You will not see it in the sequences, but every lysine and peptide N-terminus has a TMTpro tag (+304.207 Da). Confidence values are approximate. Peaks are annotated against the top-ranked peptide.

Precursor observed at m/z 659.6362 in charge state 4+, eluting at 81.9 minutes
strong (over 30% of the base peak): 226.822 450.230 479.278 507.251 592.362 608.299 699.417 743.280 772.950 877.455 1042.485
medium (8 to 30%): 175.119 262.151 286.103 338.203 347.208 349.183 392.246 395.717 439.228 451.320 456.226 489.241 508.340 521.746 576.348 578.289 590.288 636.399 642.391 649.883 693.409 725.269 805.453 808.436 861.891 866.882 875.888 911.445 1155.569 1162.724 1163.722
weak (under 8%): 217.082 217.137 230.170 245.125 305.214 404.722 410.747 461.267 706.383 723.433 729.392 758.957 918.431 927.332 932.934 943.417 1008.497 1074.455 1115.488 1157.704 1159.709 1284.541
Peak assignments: 451.320 -> y1 +K | 508.340 -> y2 +G | 636.399 -> y4 +GA | 723.433 -> y5 +S | 410.747 -> y6++ +P | 576.348 -> b5++ | 649.883 -> b6++ +F | 699.417 -> b7++ +V | 772.950 -> b8++ +F | 305.214 -> cleaved tag
Possible identities: {"IDKGEFVFLTGPSGAGK": 0.90}
Modifications: only the fixed ones
Elemental formula: C103[13C]21H198N22[15N]6O33
Calculated mass: 2634.5203 Da
Precursor error: -1.7 ppm
Intensity explained: 15%
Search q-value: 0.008
Protein match: Cell division ATP-binding protein FtsE (ftsE, Q6MRC3)
Location: 25-41
Organism: Bdellovibrio bacteriovorus
Observed mass: 2634.516 Da

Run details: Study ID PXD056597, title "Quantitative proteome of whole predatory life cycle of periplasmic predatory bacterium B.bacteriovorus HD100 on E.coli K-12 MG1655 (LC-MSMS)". Taxon: Bdellovibrio bacteriovorus HD100. The sample: strain: HD100 and K-12 MG1655; material: cell pellet; genotype: wild type; medium: Ca/HEPES buffer. The protease used was trypsin. The measurements were made on Orbitrap Fusion Lumos.